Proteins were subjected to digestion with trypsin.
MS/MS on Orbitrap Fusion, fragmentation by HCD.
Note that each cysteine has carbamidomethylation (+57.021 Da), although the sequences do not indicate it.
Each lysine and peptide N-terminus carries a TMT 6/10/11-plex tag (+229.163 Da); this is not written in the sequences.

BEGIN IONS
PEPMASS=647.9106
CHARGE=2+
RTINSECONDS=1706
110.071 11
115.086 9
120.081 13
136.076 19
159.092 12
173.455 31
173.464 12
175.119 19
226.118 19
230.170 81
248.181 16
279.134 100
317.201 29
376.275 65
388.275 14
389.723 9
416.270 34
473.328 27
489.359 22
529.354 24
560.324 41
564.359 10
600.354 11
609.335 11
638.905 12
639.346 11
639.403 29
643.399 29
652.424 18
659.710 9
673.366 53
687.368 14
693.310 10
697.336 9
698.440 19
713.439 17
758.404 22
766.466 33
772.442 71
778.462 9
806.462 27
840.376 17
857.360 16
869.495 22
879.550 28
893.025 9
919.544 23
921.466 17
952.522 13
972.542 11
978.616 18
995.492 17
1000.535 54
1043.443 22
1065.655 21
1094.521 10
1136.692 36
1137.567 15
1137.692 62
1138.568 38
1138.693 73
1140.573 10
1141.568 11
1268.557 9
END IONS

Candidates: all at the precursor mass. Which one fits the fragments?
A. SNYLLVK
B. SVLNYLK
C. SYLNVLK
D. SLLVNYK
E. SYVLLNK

B
b and y ions that find a matching peak: 4 for A, 12 for B, 6 for C, 4 for D and 4 for E.

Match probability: 99%
What each peak is:
- 136.076: imm Y
- 230.170: whole tag
- 317.201: b(1)
- 376.275: y(1)
- 388.275: a(2)
- 416.270: b(2)
- 489.359: y(2)
- 529.354: b(3)
- 638.905: precursor-H2O²⁺
- 639.403: precursor-NH3²⁺
- 643.399: b(4)
- 652.424: y(3)
- 766.466: y(4)
- 778.462: a(5)
- 806.462: b(5)
- 879.550: y(5)
- 919.544: b(6)
- 978.616: y(6)
Likely co-fragmented peptide: AAWEAYLSR, charge 2, m/z 648.35; its peaks: y(1) 175.119, y(5) 609.335, b(4) 687.368, b(5) 758.404, b(6) 921.466, y(8) 995.492